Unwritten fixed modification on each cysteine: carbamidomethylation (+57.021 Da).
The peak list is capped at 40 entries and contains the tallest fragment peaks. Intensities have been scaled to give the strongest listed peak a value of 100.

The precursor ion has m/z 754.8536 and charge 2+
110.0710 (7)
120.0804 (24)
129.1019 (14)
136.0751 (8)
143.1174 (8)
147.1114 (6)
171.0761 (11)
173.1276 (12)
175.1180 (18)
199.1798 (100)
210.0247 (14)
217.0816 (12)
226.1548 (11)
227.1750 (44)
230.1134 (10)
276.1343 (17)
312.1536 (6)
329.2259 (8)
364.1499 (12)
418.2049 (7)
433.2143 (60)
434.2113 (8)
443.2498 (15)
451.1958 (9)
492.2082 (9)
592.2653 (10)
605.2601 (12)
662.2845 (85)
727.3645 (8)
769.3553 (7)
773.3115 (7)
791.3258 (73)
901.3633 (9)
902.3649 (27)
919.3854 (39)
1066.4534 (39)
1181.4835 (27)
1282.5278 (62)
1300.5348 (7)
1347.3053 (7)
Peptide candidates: {"LITDFQEGGDSGGGR": 0.99}
Modifications: none; Explained intensity: 79%; Bonds covered: 9 of 14; Residues whose order the peaks leave open: G9-D10, S11-G14
Explained peaks: 175.1180 is y1 | 433.2143 is y5 | 605.2601 is y7 | 662.2845 is y8 | 791.3258 is y9 | 919.3854 is y10 | 1066.4534 is y11 | 1181.4835 is y12 | 1282.5278 is y13 | 227.1750 is b2 | 443.2498 is b4 | 773.3115 is y9-H2O | 902.3649 is y10-NH3 | 451.1958 is y10-H2O²⁺ | 199.1798 is a2 | 217.0816 is TD internal | 276.1343 is FQ internal | 364.1499 is TDF internal | 492.2082 is TDFQ internal | 120.0804 is F immonium

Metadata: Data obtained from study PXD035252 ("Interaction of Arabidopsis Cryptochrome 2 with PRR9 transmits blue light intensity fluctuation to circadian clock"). Organism(s): Arabidopsis thaliana. Experimental condition: genotype: PRR9:PRR9-GFP transgenic; material: seedlings; treatment: blue light 40 µmol m-2 s-1; time: 5 h blue light from ZT0 (ZT5); medium: MS medium with 3% sucrose; extract: GFP-Trap immunoprecipitation of PRR9-GFP, on-bead trypsin digest. The proteins had been digested by trypsin. Measured on Orbitrap Fusion Lumos (HCD).